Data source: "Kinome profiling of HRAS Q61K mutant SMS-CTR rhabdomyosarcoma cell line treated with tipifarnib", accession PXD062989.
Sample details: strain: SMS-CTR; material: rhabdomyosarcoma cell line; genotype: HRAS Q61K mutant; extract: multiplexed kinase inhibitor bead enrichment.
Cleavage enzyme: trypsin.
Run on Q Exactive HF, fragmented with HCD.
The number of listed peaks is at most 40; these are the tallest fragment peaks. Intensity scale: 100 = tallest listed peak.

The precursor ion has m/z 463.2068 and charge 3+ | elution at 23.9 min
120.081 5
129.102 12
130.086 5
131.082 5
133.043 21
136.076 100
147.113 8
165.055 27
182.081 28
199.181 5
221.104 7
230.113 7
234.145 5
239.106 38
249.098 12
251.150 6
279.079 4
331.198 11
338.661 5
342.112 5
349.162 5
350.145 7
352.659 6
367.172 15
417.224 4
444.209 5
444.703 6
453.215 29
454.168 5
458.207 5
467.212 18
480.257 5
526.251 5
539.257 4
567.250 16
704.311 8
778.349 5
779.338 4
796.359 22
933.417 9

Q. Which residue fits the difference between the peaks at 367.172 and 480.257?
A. A residue mass of 113.084, that of leucine or isoleucine (L/I), matches the observed gap of 113.085.

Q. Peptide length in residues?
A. Residues: 11.

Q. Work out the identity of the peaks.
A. Imm-C(cam) = 133.043, Imm-Y = 136.076, y1 = 182.081, b2 = 230.113, internal HL = 251.150, y2 = 342.112, b3-18 = 349.162, b3-17 = 350.145, b3 = 367.172, internal SNDH = 454.168, b8-18^2 = 458.207, b8^2 = 467.212, b4 = 480.257, b7-18 = 778.349, b7-17 = 779.338, b7 = 796.359, b8 = 933.417

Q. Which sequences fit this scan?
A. {"TQHLSNDHIC[+57.0215]Y": 0.99}

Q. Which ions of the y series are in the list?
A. y1 and y2.

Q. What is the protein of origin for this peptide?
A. Mitogen-activated protein kinase 1 (MAPK1, P28482), residues 118 to 128.

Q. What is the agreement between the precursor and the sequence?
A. Compared with the calculated m/z (463.2068), the error amounts to -0.1 ppm.

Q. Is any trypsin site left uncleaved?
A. Missed cleavages: none.